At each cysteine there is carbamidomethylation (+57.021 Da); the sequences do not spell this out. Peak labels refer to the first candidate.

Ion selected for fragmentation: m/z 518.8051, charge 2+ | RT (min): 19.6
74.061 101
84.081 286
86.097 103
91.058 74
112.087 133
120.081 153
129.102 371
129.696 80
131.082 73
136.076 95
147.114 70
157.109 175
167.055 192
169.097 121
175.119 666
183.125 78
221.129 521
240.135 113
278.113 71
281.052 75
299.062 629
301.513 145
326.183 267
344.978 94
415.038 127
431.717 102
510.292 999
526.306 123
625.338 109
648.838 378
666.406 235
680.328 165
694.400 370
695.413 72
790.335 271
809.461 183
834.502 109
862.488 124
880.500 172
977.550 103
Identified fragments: 86.097 imm. L/I, 112.087 imm. R-NH3, 157.109 y1-H2O, 175.119 y1, 240.135 internal-APA, 326.183 y3-NH3, 510.292 precursor-NH3^2, 526.306 b6, 625.338 y7, 666.406 a8, 694.400 b8, 809.461 y9, 862.488 b10, 880.500 y10
Peptide: RAALGGPAPAR (99%)
Precursor error: +1.8 ppm; Intensity explained: 45%; Bonds covered: 6 of 10; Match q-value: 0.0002; Source protein: Pyruvate dehydrogenase E1 component (aceE, A0ABY6I4F2); Protein positions: 467-477; Measured neutral mass: 1035.596 Da; Residues the ladder does not order: A3-L4, P7-A8, P9-A10

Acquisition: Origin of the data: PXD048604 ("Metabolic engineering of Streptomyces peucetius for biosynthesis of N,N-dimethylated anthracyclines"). The sample was prepared from Streptomyces peucetius subsp. caesius. The digest was prepared with trypsin. Fragmentation by HCD; spectra measured on Q Exactive HF.